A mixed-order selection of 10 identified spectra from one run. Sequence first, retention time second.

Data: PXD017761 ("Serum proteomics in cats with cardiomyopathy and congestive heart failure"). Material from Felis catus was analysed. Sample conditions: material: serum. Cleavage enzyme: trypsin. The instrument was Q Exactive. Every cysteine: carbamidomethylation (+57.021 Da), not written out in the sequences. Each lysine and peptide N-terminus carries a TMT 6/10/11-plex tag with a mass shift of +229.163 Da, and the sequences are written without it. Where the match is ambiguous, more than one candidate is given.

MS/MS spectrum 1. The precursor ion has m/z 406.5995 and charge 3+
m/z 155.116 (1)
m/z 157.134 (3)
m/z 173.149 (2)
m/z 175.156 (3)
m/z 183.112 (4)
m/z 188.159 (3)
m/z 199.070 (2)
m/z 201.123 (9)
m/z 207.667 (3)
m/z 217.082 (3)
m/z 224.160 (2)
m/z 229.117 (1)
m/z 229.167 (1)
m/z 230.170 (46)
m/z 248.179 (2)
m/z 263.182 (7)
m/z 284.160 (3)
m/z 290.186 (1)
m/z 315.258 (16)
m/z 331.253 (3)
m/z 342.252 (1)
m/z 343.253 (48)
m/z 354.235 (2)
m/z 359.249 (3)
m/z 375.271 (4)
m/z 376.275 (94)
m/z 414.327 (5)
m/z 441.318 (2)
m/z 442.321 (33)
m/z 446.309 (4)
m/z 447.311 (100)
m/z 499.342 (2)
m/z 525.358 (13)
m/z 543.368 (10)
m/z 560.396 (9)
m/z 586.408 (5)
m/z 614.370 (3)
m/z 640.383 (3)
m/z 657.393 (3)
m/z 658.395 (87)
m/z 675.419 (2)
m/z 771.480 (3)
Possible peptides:
1. LVTDLAK [99%]
Peak labels:
internal VT-H2O: 183.112
internal TD-H2O: 199.070
internal VT: 201.123
internal TD: 217.082
y2^2: 224.160
internal DL: 229.117
tag ion: 230.170
a1: 315.258
b1: 343.253
y1-NH3: 359.249
y1: 376.275
a2: 414.327
b2: 442.321
y2: 447.311
b3-H2O: 525.358
b3: 543.368
y3: 560.396
b4-H2O: 640.383
b4: 658.395
y4: 675.419
b5: 771.480
Elution time: 75.0 minutes

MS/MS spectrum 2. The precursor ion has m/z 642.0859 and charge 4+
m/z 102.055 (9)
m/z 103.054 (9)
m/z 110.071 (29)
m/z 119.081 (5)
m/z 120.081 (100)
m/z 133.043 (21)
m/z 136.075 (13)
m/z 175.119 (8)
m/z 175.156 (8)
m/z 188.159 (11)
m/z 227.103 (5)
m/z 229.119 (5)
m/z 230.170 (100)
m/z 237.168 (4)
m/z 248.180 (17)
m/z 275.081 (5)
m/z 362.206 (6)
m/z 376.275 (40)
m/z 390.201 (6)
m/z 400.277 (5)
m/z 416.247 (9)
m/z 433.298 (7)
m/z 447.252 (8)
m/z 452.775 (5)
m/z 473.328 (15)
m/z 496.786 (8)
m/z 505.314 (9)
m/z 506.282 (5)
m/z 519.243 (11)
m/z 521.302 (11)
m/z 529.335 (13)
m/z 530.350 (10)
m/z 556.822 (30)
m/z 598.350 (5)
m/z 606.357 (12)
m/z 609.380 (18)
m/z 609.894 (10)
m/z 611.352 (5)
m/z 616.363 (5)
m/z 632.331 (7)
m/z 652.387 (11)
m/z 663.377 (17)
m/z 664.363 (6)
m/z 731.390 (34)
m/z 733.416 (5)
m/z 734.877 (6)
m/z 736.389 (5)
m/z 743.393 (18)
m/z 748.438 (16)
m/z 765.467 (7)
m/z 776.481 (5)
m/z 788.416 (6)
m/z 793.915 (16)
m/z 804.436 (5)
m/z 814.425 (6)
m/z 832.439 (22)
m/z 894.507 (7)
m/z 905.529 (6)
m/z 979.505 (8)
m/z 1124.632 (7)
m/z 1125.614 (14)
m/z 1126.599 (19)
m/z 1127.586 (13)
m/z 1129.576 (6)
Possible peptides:
1. WLSDTFTCNVAHRPSSTK [99%]
Peak labels:
immonium H: 110.071
immonium F: 120.081
immonium C(cam): 133.043
tag ion: 230.170
internal CN: 275.081
y1: 376.275
b1: 416.247
y6^2: 452.775
y7^2: 521.302
b2: 529.335
y8^2: 556.822
b3-H2O: 598.350
y9^2: 606.357
b3: 616.363
y10^2: 663.377
b4: 731.390
y11-NH3^2: 734.877
y11^2: 743.393
y5: 748.438
y12^2: 793.915
b5-H2O: 814.425
b5: 832.439
b6: 979.505
Elution time: 71.7 minutes

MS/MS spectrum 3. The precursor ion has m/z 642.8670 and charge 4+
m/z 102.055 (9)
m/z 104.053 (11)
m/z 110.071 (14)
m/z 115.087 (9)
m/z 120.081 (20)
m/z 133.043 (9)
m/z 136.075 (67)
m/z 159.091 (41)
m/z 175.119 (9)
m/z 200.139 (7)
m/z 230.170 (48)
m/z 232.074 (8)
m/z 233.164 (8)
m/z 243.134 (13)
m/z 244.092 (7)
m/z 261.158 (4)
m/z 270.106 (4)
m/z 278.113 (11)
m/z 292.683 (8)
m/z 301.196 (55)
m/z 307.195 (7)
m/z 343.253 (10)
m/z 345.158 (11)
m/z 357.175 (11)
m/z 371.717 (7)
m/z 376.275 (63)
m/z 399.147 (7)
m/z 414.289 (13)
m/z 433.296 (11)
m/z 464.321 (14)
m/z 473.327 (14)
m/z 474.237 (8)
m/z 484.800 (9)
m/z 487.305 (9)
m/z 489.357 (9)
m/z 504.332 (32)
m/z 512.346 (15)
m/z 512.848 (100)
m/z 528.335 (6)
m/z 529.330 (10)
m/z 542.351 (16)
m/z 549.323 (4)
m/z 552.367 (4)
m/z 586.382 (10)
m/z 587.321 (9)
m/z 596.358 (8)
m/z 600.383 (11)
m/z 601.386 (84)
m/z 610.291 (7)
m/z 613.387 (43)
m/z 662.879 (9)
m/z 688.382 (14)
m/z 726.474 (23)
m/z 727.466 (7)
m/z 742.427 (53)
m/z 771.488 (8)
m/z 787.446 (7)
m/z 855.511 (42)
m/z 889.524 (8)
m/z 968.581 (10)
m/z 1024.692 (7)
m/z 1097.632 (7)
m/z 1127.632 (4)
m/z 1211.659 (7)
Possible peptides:
1. LANDVLLENICALEGLPQK [99%]
Peak labels:
immonium E: 102.055
immonium C(cam): 133.043
tag ion: 230.170
y3-NH3^2: 292.683
y3^2: 301.196
b1: 343.253
internal ICA: 345.158
internal LEN: 357.175
y1: 376.275
b2: 414.289
y2-NH3: 487.305
y2: 504.332
b3: 528.335
y3: 601.386
b5: 742.427
y5: 771.488
b6: 855.511
b7: 968.581
b8: 1097.632
Elution time: 106.2 minutes

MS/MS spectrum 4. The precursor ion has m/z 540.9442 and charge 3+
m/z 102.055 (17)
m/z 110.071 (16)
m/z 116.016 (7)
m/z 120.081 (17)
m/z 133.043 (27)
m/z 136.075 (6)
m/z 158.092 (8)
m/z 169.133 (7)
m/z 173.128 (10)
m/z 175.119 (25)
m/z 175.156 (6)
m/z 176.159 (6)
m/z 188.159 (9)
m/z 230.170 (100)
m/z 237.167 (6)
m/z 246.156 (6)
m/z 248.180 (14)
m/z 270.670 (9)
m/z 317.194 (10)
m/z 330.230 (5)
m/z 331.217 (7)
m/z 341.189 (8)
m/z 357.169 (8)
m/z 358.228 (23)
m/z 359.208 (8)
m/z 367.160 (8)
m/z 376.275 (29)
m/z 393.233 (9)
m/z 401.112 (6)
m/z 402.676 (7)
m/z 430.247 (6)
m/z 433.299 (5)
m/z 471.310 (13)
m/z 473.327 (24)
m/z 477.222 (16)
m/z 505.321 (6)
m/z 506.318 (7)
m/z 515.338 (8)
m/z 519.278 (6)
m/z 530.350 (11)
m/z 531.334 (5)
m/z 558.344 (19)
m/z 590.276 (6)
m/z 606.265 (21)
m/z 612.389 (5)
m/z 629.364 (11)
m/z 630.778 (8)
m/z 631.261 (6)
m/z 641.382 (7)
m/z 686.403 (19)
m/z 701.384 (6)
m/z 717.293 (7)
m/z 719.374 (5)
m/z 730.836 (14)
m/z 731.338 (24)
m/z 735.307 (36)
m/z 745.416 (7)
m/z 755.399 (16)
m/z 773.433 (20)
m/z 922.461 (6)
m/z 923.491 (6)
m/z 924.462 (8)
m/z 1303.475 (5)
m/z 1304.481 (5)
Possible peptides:
1. QLSAGSIEECAAR [99%]
Peak labels:
immonium E: 102.055
immonium C(cam): 133.043
y1-NH3: 158.092
y1: 175.119
tag ion: 230.170
y2: 246.156
y3: 317.194
a1: 330.230
b1: 358.228
b2: 471.310
y4: 477.222
a3: 530.350
b3: 558.344
y5: 606.265
b5: 686.403
y6-H2O: 717.293
y6: 735.307
b6: 773.433
Elution time: 62.2 minutes

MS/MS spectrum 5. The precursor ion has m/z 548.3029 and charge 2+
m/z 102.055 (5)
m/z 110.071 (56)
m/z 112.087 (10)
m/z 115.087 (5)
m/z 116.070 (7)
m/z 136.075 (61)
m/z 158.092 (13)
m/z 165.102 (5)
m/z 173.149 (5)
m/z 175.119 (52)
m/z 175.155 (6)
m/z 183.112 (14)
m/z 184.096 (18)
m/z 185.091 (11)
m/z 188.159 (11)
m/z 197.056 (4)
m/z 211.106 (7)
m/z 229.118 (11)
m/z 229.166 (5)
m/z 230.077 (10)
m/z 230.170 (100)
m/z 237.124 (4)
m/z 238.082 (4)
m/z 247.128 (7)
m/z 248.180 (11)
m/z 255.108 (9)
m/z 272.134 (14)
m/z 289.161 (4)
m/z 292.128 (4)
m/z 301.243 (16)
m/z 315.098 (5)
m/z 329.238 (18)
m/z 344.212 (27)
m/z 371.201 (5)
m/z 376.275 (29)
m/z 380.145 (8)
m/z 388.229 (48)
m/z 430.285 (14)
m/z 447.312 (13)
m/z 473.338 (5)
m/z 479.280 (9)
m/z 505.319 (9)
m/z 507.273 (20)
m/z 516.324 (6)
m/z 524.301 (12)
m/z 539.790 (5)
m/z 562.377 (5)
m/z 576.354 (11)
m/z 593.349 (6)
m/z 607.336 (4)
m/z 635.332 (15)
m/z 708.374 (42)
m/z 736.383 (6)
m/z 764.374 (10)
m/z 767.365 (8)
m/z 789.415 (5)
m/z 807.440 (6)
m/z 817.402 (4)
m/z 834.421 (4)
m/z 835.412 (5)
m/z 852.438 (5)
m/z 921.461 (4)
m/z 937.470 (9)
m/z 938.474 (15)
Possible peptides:
1. VTYDVNR [99%]
Peak labels:
immonium R-NH3: 112.087
immonium Y: 136.075
y1-NH3: 158.092
y1: 175.119
tag ion: 230.170
y2-NH3: 272.134
y2: 289.161
a1: 301.243
b1: 329.238
y3-NH3: 371.201
internal TYD: 380.145
y3: 388.229
b2: 430.285
parent-NH3^2: 539.790
b3: 593.349
b4: 708.374
y6: 767.365
b5: 807.440
Elution time: 53.2 minutes

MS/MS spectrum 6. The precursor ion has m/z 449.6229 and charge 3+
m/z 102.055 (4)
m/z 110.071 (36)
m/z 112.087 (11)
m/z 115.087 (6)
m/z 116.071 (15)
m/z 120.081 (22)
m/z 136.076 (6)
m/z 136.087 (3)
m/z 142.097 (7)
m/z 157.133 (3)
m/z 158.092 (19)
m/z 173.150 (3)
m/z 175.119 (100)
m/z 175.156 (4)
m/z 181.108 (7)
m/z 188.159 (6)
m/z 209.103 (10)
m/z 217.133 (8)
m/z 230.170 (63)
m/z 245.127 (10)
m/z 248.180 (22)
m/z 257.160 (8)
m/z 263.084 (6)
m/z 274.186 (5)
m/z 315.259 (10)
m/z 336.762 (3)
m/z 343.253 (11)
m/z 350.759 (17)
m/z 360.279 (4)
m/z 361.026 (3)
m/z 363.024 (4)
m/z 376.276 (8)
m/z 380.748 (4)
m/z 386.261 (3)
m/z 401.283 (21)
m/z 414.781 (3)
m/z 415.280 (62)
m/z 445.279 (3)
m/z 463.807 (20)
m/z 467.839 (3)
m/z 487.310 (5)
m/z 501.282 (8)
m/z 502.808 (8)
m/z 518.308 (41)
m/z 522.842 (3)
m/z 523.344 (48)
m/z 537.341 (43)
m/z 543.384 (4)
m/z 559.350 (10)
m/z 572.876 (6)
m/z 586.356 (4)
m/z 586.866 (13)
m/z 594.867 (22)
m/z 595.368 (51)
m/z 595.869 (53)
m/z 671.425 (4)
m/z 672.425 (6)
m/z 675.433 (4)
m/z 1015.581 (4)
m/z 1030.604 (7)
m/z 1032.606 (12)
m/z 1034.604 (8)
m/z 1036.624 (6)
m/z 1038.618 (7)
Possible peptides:
1. LKEPFVR [99%]
Peak labels:
immonium E: 102.055
immonium R-NH3: 112.087
immonium F: 120.081
y1-NH3: 158.092
y1: 175.119
internal PF-CO: 217.133
tag ion: 230.170
internal PF: 245.127
y2-NH3: 257.160
y2: 274.186
a1: 315.259
b1: 343.253
b2^2: 350.759
b3^2: 415.280
b4^2: 463.807
internal KE: 487.310
y4-NH3: 501.282
y6^2: 502.808
y4: 518.308
b5^2: 537.341
Elution time: 64.3 minutes

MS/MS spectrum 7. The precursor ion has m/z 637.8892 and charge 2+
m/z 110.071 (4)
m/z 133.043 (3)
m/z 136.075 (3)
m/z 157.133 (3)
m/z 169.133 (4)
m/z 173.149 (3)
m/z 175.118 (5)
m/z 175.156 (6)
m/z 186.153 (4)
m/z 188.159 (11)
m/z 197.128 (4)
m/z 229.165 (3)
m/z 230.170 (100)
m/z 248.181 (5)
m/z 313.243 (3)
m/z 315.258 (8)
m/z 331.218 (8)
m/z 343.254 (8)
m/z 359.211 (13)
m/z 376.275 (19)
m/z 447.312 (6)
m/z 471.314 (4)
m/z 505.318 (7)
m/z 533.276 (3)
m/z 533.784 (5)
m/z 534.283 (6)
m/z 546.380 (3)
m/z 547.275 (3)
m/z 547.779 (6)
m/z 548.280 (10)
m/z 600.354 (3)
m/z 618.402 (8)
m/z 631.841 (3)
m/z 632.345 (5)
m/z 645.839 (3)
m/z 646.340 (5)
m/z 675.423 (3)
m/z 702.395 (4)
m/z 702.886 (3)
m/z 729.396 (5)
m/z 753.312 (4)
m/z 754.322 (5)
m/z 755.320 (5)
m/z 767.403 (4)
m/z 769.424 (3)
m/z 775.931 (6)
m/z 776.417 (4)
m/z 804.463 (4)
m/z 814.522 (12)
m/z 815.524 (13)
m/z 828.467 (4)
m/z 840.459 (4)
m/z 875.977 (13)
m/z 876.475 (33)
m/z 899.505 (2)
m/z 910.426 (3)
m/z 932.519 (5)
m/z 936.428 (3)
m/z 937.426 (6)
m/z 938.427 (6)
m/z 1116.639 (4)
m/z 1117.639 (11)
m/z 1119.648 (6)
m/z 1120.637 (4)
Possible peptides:
1. IQEEVAK [99%]
Peak labels:
tag ion: 230.170
a1: 315.258
b1: 343.254
y1: 376.275
y2: 447.312
b2: 471.314
y3: 546.380
b3: 600.354
y4: 675.423
b4: 729.396
y5: 804.463
b5: 828.467
b6: 899.505
y6: 932.519
Elution time: 59.9 minutes

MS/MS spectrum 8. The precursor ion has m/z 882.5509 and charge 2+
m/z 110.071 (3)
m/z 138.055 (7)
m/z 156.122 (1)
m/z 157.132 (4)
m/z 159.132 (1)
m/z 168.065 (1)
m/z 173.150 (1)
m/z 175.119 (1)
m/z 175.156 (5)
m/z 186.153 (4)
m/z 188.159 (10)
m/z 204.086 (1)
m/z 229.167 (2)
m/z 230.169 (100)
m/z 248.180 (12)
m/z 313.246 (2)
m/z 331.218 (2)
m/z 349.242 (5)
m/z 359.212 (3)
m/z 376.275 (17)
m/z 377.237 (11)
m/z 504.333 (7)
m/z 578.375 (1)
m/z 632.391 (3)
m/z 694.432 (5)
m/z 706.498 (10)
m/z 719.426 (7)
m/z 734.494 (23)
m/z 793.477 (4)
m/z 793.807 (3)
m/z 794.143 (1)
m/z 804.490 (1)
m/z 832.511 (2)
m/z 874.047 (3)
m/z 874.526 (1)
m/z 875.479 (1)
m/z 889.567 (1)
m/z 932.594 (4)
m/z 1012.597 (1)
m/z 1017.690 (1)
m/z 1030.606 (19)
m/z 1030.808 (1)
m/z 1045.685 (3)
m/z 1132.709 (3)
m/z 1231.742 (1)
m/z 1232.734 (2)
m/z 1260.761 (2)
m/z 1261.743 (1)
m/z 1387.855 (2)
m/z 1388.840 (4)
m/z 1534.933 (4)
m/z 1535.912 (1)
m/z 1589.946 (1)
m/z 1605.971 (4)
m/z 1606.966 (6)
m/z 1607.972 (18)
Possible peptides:
1. FKPTLSQQK [99%]
Peak labels:
tag ion: 230.169
a1: 349.242
y1: 376.275
b1: 377.237
y2: 504.333
y3: 632.391
y8^2: 694.432
a2: 706.498
y4: 719.426
b2: 734.494
y5: 832.511
parent-NH3^2: 874.047
b4: 932.594
y7-H2O: 1012.597
a5: 1017.690
y7: 1030.606
b5: 1045.685
b6: 1132.709
b7: 1260.761
y8: 1387.855
b8: 1388.840
Elution time: 62.5 minutes

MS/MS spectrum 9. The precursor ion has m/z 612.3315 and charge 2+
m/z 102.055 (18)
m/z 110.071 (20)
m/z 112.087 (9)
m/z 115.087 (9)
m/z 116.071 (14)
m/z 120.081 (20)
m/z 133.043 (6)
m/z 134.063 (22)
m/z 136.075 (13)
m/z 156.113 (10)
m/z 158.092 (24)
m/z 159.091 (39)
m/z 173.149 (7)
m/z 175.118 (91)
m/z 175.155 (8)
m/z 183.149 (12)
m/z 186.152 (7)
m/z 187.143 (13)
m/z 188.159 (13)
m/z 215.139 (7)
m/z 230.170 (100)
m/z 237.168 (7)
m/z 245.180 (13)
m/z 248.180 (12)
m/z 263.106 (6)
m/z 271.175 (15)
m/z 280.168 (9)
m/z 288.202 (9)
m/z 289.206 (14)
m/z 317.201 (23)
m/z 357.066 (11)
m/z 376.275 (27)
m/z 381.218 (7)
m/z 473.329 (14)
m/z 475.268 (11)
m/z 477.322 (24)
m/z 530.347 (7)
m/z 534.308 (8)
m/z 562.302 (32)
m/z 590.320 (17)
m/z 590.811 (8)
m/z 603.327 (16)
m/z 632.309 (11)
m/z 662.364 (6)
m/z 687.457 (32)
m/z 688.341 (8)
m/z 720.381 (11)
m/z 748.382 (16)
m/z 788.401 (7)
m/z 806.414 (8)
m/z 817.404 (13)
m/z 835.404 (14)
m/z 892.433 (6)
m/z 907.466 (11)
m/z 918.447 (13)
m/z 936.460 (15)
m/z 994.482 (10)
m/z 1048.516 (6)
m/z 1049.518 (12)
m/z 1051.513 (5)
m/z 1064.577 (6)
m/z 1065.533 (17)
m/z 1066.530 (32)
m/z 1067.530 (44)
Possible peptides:
1. STGSWSTLR [99%]
Peak labels:
immonium R-NH3: 112.087
y1-NH3: 158.092
immonium W: 159.091
y1: 175.118
tag ion: 230.170
y2-NH3: 271.175
y2: 288.202
a1: 289.206
b1: 317.201
b3: 475.268
a4: 534.308
b4: 562.302
parent-H2O^2: 603.327
y5: 662.364
a5: 720.381
b5: 748.382
y7-H2O: 788.401
y7: 806.414
b6-H2O: 817.404
y8: 907.466
b7-H2O: 918.447
b7: 936.460
Elution time: 61.4 minutes

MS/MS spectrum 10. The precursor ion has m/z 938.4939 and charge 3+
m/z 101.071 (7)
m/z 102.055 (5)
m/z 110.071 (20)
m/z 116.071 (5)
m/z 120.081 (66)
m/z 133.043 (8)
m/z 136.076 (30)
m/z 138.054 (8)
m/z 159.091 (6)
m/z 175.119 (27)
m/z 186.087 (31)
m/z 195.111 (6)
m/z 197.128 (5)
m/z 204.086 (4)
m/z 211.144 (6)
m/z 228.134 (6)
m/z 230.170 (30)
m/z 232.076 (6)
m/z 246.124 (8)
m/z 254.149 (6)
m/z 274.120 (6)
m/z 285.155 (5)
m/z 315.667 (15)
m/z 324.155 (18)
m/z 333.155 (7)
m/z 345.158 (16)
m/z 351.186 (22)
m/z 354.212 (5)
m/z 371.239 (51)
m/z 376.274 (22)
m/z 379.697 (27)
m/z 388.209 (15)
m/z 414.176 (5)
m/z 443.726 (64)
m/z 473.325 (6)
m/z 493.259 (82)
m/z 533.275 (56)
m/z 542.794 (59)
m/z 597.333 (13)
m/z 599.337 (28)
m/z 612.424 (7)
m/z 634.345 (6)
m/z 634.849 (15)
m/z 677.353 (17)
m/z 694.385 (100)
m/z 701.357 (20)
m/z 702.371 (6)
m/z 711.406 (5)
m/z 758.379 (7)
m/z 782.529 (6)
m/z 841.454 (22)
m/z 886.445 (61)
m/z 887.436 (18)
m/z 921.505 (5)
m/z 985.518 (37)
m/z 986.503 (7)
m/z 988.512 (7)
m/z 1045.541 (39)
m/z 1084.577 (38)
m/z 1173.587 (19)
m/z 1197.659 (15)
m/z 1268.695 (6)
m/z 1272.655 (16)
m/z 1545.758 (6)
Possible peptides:
1. TSDPAGQVVIACLVQGFFPPEPVR [99%]
Peak labels:
immonium Q: 101.071
immonium E: 102.055
immonium F: 120.081
immonium C(cam): 133.043
y1: 175.119
internal GQ: 186.087
internal PP: 195.111
internal PV: 197.128
internal QV: 228.134
tag ion: 230.170
internal AC: 232.076
internal CL-CO: 246.124
internal CL: 274.120
internal GQV: 285.155
internal PPE: 324.155
internal QGF: 333.155
internal IAC: 345.158
y3-NH3: 354.212
y3: 371.239
b3: 533.275
y5: 597.333
y6-NH3: 677.353
y6: 694.385
b5: 701.357
b6: 758.379
y7: 841.454
b7: 886.445
b8: 985.518
y8: 988.512
y9: 1045.541
b9: 1084.577
y10: 1173.587
b10: 1197.659
b11: 1268.695
y11: 1272.655
y13: 1545.758
Elution time: 112.8 minutes